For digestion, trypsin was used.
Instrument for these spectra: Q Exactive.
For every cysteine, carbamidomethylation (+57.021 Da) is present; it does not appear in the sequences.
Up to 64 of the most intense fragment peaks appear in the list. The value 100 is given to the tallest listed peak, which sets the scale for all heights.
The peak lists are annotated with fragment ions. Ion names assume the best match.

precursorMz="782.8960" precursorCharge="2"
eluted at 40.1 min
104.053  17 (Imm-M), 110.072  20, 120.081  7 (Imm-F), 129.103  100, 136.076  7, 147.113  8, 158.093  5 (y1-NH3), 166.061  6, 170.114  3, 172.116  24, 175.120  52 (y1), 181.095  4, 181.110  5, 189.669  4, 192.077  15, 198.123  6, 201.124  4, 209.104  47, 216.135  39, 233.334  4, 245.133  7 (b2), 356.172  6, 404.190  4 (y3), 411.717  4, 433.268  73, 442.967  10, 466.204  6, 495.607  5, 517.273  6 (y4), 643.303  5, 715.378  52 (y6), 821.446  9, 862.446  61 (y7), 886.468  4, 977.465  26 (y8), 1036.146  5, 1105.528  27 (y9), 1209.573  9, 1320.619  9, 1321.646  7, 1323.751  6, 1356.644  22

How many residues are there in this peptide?
13 residues long.

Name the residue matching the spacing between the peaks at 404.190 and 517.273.
The separation is 113.083, consistent with leucine or isoleucine (L/I) at residue mass 113.084.

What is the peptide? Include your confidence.
MISKQDFPTINDR
Match confidence: 99%